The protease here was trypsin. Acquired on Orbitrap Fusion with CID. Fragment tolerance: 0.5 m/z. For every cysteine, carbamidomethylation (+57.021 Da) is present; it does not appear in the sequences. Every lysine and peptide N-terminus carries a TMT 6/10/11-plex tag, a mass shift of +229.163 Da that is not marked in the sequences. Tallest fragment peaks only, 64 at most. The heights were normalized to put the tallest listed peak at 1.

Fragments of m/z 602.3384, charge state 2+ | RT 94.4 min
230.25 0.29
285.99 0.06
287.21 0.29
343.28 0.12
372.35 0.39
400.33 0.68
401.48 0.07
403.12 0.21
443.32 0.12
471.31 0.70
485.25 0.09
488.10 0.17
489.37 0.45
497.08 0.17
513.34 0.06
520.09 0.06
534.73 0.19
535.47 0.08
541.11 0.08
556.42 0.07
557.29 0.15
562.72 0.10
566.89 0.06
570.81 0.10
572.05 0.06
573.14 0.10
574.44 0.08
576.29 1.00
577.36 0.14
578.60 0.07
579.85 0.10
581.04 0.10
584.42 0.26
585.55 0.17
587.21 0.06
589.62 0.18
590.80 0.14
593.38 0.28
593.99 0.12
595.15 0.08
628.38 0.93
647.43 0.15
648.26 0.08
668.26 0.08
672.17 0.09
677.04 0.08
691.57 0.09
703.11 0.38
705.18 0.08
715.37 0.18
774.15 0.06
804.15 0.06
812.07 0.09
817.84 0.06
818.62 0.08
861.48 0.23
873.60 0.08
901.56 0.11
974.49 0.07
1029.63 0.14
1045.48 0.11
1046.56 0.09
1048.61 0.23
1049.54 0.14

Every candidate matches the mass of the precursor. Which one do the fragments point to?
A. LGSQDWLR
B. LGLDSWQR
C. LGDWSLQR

B
Ion matches (b and y): 7 for A, 13 for B and 7 for C.

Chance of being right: 99%
Marked peaks: b1 = 343.28, a2 = 372.35, b2 = 400.33, b2 iso1 = 401.48, y3-H2O = 471.31, y3 = 489.37, b3 = 513.34, y4 = 576.29, y4 iso1 = 577.36, p-H2O^2+ = 593.38, b4 = 628.38, b5 = 715.37, y7 = 861.48, b6 = 901.56, b7 = 1029.63